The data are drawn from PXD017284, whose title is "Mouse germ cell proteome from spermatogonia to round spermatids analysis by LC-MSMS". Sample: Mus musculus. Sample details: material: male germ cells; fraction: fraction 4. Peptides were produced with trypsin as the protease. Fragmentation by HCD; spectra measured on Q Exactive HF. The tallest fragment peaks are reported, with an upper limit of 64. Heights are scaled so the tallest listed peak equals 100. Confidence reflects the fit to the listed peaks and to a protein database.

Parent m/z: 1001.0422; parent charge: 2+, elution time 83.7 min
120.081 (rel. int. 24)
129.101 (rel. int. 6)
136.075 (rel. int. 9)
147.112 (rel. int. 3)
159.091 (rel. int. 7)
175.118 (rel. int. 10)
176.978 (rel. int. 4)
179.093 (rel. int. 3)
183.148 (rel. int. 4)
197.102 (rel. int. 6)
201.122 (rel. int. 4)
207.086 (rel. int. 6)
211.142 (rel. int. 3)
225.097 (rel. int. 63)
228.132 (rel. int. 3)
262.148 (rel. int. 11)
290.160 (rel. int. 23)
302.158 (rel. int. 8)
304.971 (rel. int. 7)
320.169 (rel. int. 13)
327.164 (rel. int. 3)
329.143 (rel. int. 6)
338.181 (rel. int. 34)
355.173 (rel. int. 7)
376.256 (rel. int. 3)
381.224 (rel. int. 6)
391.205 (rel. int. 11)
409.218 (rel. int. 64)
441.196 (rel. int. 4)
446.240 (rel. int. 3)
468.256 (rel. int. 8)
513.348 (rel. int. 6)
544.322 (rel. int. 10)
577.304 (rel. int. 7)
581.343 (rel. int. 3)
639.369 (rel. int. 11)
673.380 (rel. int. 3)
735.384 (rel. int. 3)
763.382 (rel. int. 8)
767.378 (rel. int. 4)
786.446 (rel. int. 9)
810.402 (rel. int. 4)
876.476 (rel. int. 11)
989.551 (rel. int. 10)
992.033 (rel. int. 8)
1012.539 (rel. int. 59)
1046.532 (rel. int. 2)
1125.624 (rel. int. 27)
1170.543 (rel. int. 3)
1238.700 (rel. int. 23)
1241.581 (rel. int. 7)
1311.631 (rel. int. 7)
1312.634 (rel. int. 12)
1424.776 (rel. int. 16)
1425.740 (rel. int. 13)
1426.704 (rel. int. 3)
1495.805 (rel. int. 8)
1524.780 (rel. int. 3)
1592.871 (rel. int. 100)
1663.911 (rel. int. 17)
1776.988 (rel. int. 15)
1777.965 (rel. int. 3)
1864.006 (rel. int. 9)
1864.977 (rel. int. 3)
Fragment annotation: 175.118: y1 +R, 544.322: y5, 786.446: y7 +LE, 1012.539: y9 +PE, 1125.624: y10 +L, 1238.700: y11 +L, 1424.776: y12 +W, 1495.805: y13 +A, 1592.871: y14 +P, 1663.911: y15 +A, 1776.988: y16 +L, 1864.006: y17 +S, 225.097: b2 +HS, 338.181: b3 +L, 409.218: b4 +A, 577.304: b6 +PA, 763.382: b7 +W, 876.476: b8 +L, 989.551: b9 +L, 207.086: b2-H2O, 320.169: b3-H2O, 391.205: b4-H2O, 197.102: a2, 381.224: a4, 992.033: prec-H2O^2+, 183.148: internal-LP-CO, 201.122: internal-SL, 211.142: internal-LP, 355.173: internal-PAW, 468.256: internal-PAWL, 581.343: internal-PAWLL, 159.091: immonium W
Sequences that fit:
  HSLAPAWLLPELEALQGR | 99%
Chemical formula: C92H145N25O25
Calculated mass: 2000.0843 Da
Mass error: -7.2 ppm
Cleavages seen: 12 of 17
Measured neutral mass: 2000.070 Da